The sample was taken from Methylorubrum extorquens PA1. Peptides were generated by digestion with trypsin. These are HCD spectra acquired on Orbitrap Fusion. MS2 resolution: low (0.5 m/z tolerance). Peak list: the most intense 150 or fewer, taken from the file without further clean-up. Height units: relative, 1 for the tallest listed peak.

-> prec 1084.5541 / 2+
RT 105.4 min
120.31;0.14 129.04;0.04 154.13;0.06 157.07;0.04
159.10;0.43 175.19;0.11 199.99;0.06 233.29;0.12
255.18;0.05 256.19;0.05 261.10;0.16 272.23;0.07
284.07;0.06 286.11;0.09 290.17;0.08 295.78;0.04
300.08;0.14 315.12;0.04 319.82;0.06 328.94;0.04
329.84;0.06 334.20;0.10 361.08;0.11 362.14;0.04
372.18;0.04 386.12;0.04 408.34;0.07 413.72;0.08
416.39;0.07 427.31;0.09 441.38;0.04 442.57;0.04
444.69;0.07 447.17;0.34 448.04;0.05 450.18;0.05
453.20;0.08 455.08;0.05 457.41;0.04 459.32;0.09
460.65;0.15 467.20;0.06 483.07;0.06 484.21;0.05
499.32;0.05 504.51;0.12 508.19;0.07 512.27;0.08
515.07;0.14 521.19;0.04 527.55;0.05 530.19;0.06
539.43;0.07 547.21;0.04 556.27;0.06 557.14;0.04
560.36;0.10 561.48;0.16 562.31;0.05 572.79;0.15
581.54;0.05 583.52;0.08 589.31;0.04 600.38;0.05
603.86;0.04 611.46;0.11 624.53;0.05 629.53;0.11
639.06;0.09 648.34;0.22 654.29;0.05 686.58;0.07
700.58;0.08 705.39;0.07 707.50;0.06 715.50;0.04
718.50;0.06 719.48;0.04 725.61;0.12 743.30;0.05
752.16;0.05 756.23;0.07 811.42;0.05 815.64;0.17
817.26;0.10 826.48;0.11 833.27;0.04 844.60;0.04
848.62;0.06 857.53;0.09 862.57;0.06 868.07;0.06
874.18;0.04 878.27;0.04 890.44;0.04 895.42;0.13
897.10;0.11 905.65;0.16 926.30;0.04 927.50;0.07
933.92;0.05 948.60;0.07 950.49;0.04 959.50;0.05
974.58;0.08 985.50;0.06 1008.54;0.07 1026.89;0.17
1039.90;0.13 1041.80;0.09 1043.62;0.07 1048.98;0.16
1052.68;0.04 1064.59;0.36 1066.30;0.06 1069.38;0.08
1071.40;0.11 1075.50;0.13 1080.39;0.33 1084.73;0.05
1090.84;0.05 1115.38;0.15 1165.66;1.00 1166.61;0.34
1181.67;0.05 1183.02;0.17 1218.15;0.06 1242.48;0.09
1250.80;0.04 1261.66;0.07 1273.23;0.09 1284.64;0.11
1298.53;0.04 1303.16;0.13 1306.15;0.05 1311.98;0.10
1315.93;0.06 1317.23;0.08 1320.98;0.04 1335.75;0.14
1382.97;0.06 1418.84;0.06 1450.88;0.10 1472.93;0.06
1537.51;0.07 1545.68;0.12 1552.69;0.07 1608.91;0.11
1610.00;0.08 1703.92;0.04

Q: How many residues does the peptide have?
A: It has 20 residues.

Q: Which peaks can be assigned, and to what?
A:
175.19: y1+ +R
290.17: y2+ +D
361.08: y3+ +A
561.48: y5+ +SL
648.34: y6+ +S
848.62: y8+ +SL
905.65: y9+ +G
1165.66: y11+ +PY
1335.75: y13+ +GL
1450.88: y14+ +D
1608.91: y16+ +GT
261.10: b2+ +LF
447.17: b3+ +W
560.36: b4+ +L
718.50: b6+ +GT
890.44: b8+ +DG
272.23: y2-H2O+
1261.66: y12-NH3+
1703.92: y17-H2O+
815.64: b7-H2O+
985.50: b9-H2O+
233.29: a2+
589.31: a5+
862.57: a8+
1075.50: precursor-H2O++
120.31: imm. F
159.10: imm. W
448.04: b3+ 13C
562.31: y5+ 13C
1166.61: y11+ 13C
1610.00: y16+ 13C

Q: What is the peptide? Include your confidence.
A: {"LFWLGTDGLPYGSLSSLADR": "almost certain"}

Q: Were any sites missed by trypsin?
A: Zero.

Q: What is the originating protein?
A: Phosphodiester glycosidase family protein (KEC54_12695, A0AAX3WL69), residues 64 to 83; it is shared, with other genes numbering 2.

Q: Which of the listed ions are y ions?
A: y1, y2, y3, y5, y6, y8, y9, y11, y13, y14 and y16.

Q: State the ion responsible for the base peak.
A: The peak at m/z 1165.66 is assigned to y11+, which represents the last 11 residues (PYGSLSSLADR), charge 1+.